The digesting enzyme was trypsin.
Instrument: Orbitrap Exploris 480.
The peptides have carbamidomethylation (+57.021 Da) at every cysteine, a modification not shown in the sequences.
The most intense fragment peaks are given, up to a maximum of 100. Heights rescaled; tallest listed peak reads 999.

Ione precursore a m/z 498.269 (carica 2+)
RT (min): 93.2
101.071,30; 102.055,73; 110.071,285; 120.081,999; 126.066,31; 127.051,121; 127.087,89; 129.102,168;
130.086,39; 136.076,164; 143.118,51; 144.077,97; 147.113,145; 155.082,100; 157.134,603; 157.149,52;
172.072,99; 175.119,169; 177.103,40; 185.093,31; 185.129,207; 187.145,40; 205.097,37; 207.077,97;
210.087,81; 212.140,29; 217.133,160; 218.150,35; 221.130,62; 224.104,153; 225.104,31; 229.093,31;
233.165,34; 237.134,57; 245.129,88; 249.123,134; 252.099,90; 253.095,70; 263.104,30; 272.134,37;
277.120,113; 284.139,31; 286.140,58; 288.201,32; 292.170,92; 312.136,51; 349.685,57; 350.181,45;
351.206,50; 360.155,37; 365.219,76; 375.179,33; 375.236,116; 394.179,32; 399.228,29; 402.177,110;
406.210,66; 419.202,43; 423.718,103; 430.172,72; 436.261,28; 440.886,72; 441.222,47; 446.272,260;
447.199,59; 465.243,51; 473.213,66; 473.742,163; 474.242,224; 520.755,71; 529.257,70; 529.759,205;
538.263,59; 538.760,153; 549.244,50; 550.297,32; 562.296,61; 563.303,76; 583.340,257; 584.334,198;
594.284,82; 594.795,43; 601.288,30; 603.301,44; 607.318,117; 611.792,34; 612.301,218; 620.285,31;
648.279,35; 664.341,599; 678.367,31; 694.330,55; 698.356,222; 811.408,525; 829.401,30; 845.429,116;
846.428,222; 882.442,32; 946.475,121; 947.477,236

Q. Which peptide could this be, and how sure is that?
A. ALFGGNAFAK - 99%

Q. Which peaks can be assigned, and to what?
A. {"120.081": "Imm-F", "129.102": "y1-H2O", "130.086": "y1-NH3", "147.113": "y1", "157.134": "a2", "185.129": "b2", "218.150": "y2", "229.093": "int(GGN)", "365.219": "y3", "406.210": "y8++", "550.297": "y5", "607.318": "y6", "664.341": "y7", "811.408": "y8"}

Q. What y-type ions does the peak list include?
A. y1, y2, y3, y5, y6, y7 and y8.

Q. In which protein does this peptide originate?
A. Mitochondrial GTP/GDP carrier protein 1 (GGC1, P38988), residues 187 to 196.

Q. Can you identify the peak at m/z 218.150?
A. The ion observed at m/z 218.150 is y2. It represents the last 2 residues (AK), charge 1+.